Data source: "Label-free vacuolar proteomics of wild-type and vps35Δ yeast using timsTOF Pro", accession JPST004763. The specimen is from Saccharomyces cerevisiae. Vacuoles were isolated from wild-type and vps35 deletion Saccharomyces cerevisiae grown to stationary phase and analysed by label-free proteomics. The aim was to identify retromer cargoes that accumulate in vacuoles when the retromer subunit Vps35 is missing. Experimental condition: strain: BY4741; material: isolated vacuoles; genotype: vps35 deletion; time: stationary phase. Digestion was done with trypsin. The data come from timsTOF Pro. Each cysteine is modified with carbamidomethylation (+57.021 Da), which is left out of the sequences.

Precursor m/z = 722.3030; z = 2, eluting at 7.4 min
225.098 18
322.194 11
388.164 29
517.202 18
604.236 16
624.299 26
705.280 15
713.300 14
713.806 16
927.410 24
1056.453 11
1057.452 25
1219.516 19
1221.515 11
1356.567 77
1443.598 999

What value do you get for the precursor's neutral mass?
1442.591 Da, found by subtracting 1.00728 from the m/z and multiplying the difference by 2.

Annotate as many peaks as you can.
624.299: y5; 927.410: y8; 1056.453: y9; 1219.516: y10; 1356.567: y11; 225.098: b2; 388.164: b3; 517.202: b4; 604.236: b5; 713.300: parent-H2O++; 1443.598: parent; 713.806: parent-H2O++ isotope

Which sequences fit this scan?
SHYESSESFQDK
Conf.: 0.99
Alternatives: none close

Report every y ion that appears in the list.
y5, y8, y9, y10 and y11.

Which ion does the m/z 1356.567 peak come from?
Identity of m/z 1356.567: y11 - the last 11 residues (HYESSESFQDK), charge 1+.

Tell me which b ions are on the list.
b2, b3, b4 and b5.